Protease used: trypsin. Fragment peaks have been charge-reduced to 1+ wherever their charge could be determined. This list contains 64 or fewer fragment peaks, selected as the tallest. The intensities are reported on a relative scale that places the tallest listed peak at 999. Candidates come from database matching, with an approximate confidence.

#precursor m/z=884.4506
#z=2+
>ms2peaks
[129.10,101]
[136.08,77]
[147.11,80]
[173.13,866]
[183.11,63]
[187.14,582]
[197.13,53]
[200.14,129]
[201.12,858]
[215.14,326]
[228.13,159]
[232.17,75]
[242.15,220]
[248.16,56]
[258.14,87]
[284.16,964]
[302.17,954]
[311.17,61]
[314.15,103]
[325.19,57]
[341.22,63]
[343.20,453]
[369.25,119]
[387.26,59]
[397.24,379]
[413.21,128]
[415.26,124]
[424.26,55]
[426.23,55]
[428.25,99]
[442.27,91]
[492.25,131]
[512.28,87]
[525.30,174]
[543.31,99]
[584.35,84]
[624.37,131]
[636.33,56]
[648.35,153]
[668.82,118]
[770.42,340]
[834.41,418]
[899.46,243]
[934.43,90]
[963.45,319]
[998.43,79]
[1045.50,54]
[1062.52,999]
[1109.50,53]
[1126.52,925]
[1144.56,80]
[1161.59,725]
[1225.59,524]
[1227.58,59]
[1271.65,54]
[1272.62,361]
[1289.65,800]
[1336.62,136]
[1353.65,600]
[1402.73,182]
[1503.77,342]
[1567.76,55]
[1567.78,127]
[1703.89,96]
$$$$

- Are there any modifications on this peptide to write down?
  Reportable modification: yes; oxidation on M13.

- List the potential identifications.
  1) TVTIQVYEGERPM(ox)TK, probability 95%

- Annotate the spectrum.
  147.11 -> y1 | 248.16 -> y2 | 492.25 -> y4 | 648.35 -> y5 | 834.41 -> y7 | 963.45 -> y8 | 1126.52 -> y9 | 1225.59 -> y10 | 1353.65 -> y11 | 1567.78 -> y13 | 201.12 -> b2 | 302.17 -> b3 | 415.26 -> b4 | 543.31 -> b5 | 129.10 -> y1-H2O | 428.25 -> y4-CH4SO | 584.35 -> y5-CH4SO | 770.42 -> y7-CH4SO | 899.46 -> y8-CH4SO | 1062.52 -> y9-CH4SO | 1109.50 -> y9-NH3 | 1161.59 -> y10-CH4SO | 1289.65 -> y11-CH4SO | 1336.62 -> y11-NH3 | 668.82 -> y11-NH3^2+ | 1402.73 -> y12-CH4SO | 1503.77 -> y13-CH4SO | 183.11 -> b2-H2O | 284.16 -> b3-H2O | 397.24 -> b4-H2O | 525.30 -> b5-H2O | 624.37 -> b6-H2O | 173.13 -> a2 | 387.26 -> a4 | 187.14 -> int. TI-CO | 197.13 -> int. TI-H2O | 200.14 -> int. QV-CO | 215.14 -> int. TI | 228.13 -> int. QV | 242.15 -> int. IQ | 325.19 -> int. TIQ-H2O | 341.22 -> int. IQV | 343.20 -> int. TIQ | 442.27 -> int. VTIQ | 136.08 -> Imm-Y

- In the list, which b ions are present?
  b2, b3, b4 and b5.